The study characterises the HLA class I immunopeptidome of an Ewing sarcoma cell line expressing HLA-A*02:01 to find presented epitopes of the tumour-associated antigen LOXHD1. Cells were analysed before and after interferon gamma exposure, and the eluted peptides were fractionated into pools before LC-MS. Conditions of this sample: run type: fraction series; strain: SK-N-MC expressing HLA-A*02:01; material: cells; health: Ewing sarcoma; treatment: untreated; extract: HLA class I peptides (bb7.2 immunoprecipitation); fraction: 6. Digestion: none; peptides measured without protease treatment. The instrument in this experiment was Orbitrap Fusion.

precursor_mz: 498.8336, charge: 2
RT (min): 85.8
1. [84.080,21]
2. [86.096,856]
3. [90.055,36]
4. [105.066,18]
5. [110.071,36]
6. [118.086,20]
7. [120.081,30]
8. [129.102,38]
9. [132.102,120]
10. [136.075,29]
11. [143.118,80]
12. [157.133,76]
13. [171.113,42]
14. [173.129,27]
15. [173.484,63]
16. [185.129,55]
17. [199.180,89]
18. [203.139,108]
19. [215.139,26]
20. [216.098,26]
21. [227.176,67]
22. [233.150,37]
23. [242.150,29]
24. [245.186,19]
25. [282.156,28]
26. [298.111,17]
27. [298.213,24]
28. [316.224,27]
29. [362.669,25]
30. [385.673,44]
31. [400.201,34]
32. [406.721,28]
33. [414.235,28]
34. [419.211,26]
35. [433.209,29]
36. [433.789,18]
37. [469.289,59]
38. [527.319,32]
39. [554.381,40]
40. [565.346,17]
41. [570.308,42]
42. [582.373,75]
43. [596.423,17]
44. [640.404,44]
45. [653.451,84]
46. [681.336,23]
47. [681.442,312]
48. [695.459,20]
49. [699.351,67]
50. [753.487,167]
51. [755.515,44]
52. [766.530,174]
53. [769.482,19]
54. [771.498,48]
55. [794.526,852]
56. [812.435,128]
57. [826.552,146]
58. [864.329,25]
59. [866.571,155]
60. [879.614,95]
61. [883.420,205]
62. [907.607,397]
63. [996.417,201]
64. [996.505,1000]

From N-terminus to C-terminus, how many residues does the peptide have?
Residues: 10.

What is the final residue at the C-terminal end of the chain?
A, that is, alanine.

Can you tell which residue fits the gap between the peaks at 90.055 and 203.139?
The distance between the peaks is 113.084, which fits the residue mass of leucine or isoleucine (L/I), 113.084.

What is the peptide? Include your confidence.
GLAARLVLLA (0.99)

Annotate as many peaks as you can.
y1: 90.055
y2: 203.139
y3: 316.224
y7: 755.515
y8: 826.552
b2: 171.113
b3: 242.150
b5: 469.289
b6: 582.373
b7: 681.442
b8: 794.526
b9: 907.607
y2-18: 185.129
y3-18: 298.213
b6-17: 565.346
a2: 143.118
a6: 554.381
a7: 653.451
a8: 766.530
a9: 879.614
int(LL-28): 199.180
int(LL): 227.176
imm. L/I: 86.096

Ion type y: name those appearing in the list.
y1, y2, y3, y7 and y8.

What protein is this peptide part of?
GPI-specific phospholipase A2-like PGAP3 (PGAP3, Q96FM1), residues 3 to 12.

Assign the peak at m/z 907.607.
m/z 907.607 corresponds to b9, i.e. the first 9 residues (GLAARLVLL), charge 1+.

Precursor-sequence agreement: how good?
A theoretical m/z of 498.8319 puts the error at +3.5 ppm.